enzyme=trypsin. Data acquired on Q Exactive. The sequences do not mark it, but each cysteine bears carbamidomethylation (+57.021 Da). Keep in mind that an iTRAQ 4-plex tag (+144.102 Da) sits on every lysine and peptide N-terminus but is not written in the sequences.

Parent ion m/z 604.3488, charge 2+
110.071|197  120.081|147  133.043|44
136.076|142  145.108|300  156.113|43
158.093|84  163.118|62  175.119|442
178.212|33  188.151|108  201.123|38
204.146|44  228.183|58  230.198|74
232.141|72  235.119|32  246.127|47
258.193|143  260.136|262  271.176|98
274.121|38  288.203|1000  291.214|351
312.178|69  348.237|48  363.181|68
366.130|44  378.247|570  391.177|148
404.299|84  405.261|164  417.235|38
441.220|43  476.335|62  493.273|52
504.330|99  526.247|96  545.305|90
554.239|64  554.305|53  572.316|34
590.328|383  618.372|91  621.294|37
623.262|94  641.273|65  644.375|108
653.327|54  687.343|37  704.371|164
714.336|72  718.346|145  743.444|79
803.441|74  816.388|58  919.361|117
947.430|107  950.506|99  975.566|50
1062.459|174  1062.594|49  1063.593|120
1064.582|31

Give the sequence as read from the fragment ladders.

The neutral mass of the precursor (m/z 604.3488, 2+) is 1206.683 Da.

y-ion ladder, read starting at the C-terminus, from H2O plus a proton (19.018):
y1 291.214: +272.196 = K(+144.10)
y2 378.247: +87.033 = S
y3 493.273: +115.026 = D
y4 590.328: +97.055 = P
y5 704.371: +114.043 = N
y6 803.441: +99.070 = V
y7 950.506: +147.065 = F
From the last y ion to the whole peptide (MH+): 257.18 = L/I with the terminal +144.10

For the b series, read from the N-terminus and start from a proton (1.007):
b1 258.193: +257.186 = L/I with the terminal +144.10
b2 405.261: +147.068 = F
b3 504.330: +99.069 = V
b4 618.372: +114.042 = N

This spectrum was matched to LFVNPDSK, which has a computed mass of 1206.685 Da. Note that the steps do not separate L from I.

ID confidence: very high
Labelled peaks: 291.214: y1+ +K | 378.247: y2+ +S | 493.273: y3+ +D | 590.328: y4+ +P | 704.371: y5+ +N | 803.441: y6+ +V | 950.506: y7+ +F | 258.193: b1+ +L | 405.261: b2+ +F | 504.330: b3+ +V | 618.372: b4+ +N | 572.316: y4-H2O+ | 687.343: y5-NH3+ | 230.198: a1+ | 476.335: a3+ | 120.081: imm(F) | 145.108: intact tag